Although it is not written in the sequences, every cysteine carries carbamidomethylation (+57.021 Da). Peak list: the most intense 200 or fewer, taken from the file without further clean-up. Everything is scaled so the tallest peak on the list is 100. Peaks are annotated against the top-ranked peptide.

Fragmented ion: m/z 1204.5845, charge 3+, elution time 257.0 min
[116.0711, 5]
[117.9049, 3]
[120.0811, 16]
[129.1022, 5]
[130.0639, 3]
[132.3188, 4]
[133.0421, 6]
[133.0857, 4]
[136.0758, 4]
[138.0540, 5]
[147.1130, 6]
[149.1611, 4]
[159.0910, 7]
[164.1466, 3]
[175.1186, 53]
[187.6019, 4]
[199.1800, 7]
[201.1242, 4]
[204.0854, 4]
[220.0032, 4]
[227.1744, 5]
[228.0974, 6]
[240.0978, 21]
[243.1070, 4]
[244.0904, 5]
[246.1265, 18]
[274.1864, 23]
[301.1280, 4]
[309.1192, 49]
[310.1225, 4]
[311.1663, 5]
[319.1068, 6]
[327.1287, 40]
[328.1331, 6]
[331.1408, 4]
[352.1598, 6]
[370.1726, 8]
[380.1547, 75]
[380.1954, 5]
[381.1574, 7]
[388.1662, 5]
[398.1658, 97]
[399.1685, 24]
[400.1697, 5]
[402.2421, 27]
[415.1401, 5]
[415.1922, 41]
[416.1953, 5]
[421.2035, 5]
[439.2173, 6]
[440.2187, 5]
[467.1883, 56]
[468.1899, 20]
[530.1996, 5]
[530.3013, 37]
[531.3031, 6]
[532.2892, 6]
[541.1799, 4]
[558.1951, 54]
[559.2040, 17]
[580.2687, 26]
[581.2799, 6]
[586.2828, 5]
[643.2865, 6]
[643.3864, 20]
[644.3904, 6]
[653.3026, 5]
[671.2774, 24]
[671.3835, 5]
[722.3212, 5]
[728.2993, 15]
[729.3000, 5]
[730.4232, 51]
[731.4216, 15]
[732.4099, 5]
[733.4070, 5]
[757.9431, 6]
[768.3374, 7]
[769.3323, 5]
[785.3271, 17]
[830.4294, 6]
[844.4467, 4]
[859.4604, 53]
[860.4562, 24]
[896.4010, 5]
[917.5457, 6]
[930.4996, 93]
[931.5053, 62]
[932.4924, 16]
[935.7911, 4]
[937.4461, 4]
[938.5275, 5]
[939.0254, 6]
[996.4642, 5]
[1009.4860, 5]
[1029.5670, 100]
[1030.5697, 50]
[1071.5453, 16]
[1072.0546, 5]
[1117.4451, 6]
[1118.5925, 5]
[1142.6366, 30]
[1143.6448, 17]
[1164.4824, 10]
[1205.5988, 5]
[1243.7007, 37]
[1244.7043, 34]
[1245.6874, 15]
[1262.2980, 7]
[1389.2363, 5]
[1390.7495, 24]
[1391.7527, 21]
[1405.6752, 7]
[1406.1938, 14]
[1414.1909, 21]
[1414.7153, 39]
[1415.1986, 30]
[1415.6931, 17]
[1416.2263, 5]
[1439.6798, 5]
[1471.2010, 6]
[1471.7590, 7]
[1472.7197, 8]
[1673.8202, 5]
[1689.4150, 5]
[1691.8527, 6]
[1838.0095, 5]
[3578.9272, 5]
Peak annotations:
* 175.1186 = y(1) +R
* 274.1864 = y(2) +V
* 402.2421 = y(3) +Q
* 530.3013 = y(4) +Q
* 643.3864 = y(5) +L
* 730.4232 = y(6) +S
* 859.4604 = y(7) +E
* 930.4996 = y(8) +A
* 1029.5670 = y(9) +V
* 1142.6366 = y(10) +I
* 1243.7007 = y(11) +T
* 1390.7495 = y(12) +F
* 1414.1909 = y(24)++
* 240.0978 = b(2) +(-17.03)-QQ
* 327.1287 = b(3) +S
* 398.1658 = b(4) +A
* 558.1951 = b(5) +C
* 671.2774 = b(6) +I
* 728.2993 = b(7) +G
* 785.3271 = b(8) +G
* 1405.6752 = y(24)-NH3++
* 309.1192 = b(3)-H2O
* 380.1547 = b(4)-H2O
* 370.1726 = a(4)
* 530.1996 = a(5)
* 643.2865 = a(6)
* 201.1242 = int(SL)
* 243.1070 = int(QN)
* 244.0904 = int(DQ)
* 301.1280 = int(NW)
* 319.1068 = int(SAC)
* 331.1408 = int(CIG)
* 388.1662 = int(CIGG)
* 653.3026 = int(PPNACL)
* 120.0811 = F immonium
* 133.0421 = C(cam) immonium
* 159.0910 = W immonium
* 310.1225 = b(3)-H2O isotope
* 328.1331 = b(3) isotope
* 381.1574 = b(4)-H2O isotope
* 399.1685 = b(4) isotope
* 400.1697 = b(4) 2nd isotope
* 531.3031 = y(4) isotope
* 644.3904 = y(5) isotope
* 729.3000 = b(7) isotope
* 731.4216 = y(6) isotope
* 860.4562 = y(7) isotope
* 931.5053 = y(8) isotope
* 1030.5697 = y(9) isotope
* 1143.6448 = y(10) isotope
* 1244.7043 = y(11) isotope
* 1391.7527 = y(12) isotope
ID: (-17.03)-QQSACIGGPPNACLDQLQNWFTIVAESLQQVR
Assignment confidence: 0.99
Chemical formula: C156H243N45O50S2
Monoisotopic mass: 3610.7297 Da
Matched intensity: 67%
Backbone bonds with an ion: 19 of 31
Taxon: Homo sapiens
Observed mass: 3610.732 Da
Order taken from the database: Q1-Q2, P9-W20

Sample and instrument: Source species: Homo sapiens. Conditions of this sample: material: cell line; strain: OVCA433. Enzyme used for proteolysis: trypsin. Frag. method: HCD.